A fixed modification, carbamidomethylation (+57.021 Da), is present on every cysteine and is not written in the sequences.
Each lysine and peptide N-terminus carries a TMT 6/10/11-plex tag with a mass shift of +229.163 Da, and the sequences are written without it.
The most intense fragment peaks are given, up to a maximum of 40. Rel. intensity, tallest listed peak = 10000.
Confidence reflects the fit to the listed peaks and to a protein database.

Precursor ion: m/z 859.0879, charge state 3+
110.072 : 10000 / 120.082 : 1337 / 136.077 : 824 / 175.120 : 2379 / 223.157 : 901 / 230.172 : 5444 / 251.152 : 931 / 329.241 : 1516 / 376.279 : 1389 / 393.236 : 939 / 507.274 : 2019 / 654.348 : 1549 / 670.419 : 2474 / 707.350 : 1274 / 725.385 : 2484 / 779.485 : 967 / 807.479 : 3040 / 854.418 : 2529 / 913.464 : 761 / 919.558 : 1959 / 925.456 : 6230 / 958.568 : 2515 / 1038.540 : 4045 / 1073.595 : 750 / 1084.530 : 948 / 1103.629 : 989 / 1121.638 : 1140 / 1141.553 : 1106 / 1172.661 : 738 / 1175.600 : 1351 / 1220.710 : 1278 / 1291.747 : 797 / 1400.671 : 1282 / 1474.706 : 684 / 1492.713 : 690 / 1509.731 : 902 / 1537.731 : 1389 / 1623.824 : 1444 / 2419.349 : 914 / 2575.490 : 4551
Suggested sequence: YNFASTGNGTGTHLAFAEFNAR
Certainty: 0.99
Modifications: only the fixed ones | Bond coverage: 13 of 21 | Species: Cupriavidus necator | Residues whose order the peaks leave open: S5-T6, G7-N8, T10-T12, A17-A21
Explained peaks: 175.120 (y1), 707.350 (y6), 854.418 (y7), 925.456 (y8), 1038.540 (y9), 1175.600 (y10), 393.236 (b1), 507.274 (b2), 654.348 (b3), 725.385 (b4), 913.464 (b6), 1084.530 (b8), 1141.553 (b9), 1400.671 (b12), 1537.731 (b13), 1474.706 (y14-NH3), 1509.731 (a13), 223.157 (internal HL-CO), 251.152 (internal HL), 110.072 (imm H), 120.082 (imm F), 136.077 (imm Y), 230.172 (tag ion)

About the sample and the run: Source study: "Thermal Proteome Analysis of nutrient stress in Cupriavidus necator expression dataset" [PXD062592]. Sample source (organism): Cupriavidus necator H16. The study examines how Cupriavidus necator H16 responds to nitrogen limitation, which induces PHA bioplastic production. Cells were grown 48 h in minimal gluconate medium with full or limited ammonium. They were compared by expression proteomics and by TMT-labelled thermal proteome profiling of intact cells across a heat gradient. The sample: strain: H16; material: cells. The peptides result from digestion with trypsin. The mass spectrometer used for acquisition was Q Exactive. Where isotope peaks gave a fragment's charge, it was converted to its singly charged m/z.